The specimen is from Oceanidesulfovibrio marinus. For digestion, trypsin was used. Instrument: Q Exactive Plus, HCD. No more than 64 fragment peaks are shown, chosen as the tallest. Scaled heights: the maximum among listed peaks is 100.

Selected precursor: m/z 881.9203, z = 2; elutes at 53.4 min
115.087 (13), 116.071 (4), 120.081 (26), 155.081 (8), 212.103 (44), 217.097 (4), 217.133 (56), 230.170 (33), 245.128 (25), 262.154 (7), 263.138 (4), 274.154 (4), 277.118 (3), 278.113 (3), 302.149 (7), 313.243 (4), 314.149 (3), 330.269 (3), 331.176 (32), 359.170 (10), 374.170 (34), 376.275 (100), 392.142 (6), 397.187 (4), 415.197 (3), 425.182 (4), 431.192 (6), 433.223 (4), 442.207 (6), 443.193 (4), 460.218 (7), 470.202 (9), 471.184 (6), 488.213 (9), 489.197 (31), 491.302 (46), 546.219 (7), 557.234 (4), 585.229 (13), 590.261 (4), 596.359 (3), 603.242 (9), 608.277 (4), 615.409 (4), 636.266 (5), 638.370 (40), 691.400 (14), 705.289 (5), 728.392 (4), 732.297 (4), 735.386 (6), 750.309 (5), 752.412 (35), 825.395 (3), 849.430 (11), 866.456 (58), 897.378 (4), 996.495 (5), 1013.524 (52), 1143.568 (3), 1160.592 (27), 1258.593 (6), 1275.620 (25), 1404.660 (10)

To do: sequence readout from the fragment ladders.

Converting the precursor at m/z 881.9203 (2+) to neutral mass gives 1761.826 Da.

From a start of water plus a proton (19.018), the y ions read from the C-terminal end:
y1 376.275: +357.257 = K(+229.16)
y2 491.302: +115.027 = D
y3 638.370: +147.068 = F
y4 752.412: +114.042 = N
y5 866.456: +114.044 = N
y6 1013.524: +147.068 = F
y7 1160.592: +147.068 = F
y8 1275.620: +115.028 = D
y9 1404.660: +129.040 = E
MH+ - last y ion: 358.17 = an unassigned stretch

b series, N-terminal residue first, counted from a proton (1.007):
b? 212.103: +211.096 = a gap that may be N + P (this step gives no order)
b? 359.170: +147.067 = F
b? 488.213: +129.043 = E
b? 603.242: +115.029 = D
b? 750.309: +147.067 = F
b? 897.378: +147.069 = F

Sequence with mass gaps: <211.096>FEDFFNNFDK[TMT6plex].

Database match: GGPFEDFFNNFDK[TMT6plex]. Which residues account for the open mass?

- GGP: calculated 211.096, observed 211.096
Peptide mass: 1761.820 Da (calculated).

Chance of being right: 0.99
Identified fragments:
- imm(F), 120.081
- internal GP, 155.081
- b3+, 212.103
- internal PF-CO, 217.133
- tag ion, 230.170
- internal PF, 245.128
- internal FE, 277.118
- internal GPF, 302.149
- a4+, 331.176
- b4+, 359.170
- internal PFE, 374.170
- y1+, 376.275
- internal FED, 392.142
- internal GPFE, 431.192
- a5+, 460.218
- b5-H2O+, 470.202
- b5+, 488.213
- internal PFED, 489.197
- y2+, 491.302
- b6-H2O+, 585.229
- b6+, 603.242
- internal PFEDF, 636.266
- y3+, 638.370
- b7-H2O+, 732.297
- y4-NH3+, 735.386
- b7+, 750.309
- y4+, 752.412
- y5-NH3+, 849.430
- y5+, 866.456
- b8+, 897.378
- y6-NH3+, 996.495
- y6+, 1013.524
- y7-NH3+, 1143.568
- y7+, 1160.592
- y8-NH3+, 1258.593
- y8+, 1275.620
- y9+, 1404.660